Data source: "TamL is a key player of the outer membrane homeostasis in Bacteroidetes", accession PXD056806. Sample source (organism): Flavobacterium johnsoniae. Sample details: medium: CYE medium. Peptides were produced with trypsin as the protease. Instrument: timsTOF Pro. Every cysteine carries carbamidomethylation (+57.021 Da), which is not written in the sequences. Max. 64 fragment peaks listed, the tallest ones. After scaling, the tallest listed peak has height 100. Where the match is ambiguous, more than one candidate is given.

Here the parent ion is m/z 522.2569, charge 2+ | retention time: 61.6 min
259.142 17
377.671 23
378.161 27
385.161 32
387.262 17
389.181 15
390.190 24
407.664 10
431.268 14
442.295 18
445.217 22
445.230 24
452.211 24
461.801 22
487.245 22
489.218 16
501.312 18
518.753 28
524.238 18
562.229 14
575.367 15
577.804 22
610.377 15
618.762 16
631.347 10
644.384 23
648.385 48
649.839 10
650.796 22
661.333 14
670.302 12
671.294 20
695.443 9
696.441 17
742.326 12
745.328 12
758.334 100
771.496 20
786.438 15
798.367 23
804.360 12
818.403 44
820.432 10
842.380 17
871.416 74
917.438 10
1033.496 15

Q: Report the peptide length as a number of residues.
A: It contains 9 residues.

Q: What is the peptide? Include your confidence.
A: TALSFFDDK
Certainty: 99%
Other possibilities: none found

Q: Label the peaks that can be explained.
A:
y(4) 524.24
y(5) 671.29
y(6) 758.33
y(7) 871.42
Another precursor seems to contribute: DMKKDDAIFNVLR, charge 3, m/z 522.28; its peaks: y(4) 501.31, y(5) 648.39, b(7) 804.36, b(8) 917.44